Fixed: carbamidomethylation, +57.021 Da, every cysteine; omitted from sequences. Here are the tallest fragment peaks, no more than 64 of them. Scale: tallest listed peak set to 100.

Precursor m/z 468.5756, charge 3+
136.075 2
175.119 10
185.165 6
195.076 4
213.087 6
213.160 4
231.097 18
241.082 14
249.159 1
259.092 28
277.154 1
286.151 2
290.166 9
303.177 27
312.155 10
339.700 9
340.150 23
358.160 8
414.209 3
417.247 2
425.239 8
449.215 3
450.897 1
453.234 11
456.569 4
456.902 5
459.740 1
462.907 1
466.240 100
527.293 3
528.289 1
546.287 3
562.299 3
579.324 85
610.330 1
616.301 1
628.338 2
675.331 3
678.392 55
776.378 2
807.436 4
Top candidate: RAGELTTEELER 0.90
Theoretical neutral mass: 1402.7052 Da; Precursor mass error: -0.2 ppm; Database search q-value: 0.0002; Protein's organism: Schizosaccharomyces pombe; Precursor neutral mass: 1402.705 Da; Residues the ladder does not order: R1-E4, L10-E11
Explained peaks:
175.119	y(1)
675.331	y(5)
414.209	b(4)
527.293	b(5)
546.287	y(4)
286.151	y(2)-H2O
776.378	y(6)
628.338	b(6)
417.247	y(3)
610.330	b(6)-H2O
Another precursor seems to contribute: EEVLYQR, 2+, precursor 468.74. Ions: b(2) 259.092, y(2) 303.177, b(3) 358.160, y(3) 466.240, y(4) 579.324, y(5) 678.392, y(6) 807.436

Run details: The sample was prepared from Schizosaccharomyces pombe. Proteins were cut into peptides with trypsin. Acquisition: HCD on LTQ Orbitrap Elite.